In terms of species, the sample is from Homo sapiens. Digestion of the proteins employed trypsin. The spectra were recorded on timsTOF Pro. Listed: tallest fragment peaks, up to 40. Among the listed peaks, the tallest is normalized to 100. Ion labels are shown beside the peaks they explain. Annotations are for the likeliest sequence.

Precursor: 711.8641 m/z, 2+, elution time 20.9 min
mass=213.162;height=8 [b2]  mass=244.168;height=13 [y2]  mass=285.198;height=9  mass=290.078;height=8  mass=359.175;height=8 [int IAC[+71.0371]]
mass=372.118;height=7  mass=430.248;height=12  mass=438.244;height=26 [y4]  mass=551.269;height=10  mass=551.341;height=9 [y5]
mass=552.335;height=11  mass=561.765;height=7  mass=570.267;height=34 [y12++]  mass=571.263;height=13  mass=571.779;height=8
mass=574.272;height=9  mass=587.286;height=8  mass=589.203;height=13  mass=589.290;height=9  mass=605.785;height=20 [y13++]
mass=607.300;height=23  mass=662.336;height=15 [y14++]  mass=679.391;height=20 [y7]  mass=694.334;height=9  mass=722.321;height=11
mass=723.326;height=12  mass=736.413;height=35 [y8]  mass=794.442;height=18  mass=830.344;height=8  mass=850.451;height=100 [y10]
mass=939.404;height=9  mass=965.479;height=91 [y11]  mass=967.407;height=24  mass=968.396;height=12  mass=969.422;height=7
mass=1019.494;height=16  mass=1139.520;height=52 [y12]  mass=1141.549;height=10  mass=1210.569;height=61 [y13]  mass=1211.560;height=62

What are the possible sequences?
{"VIAC[+71.0371]DGGGGALGHPK": "confident"}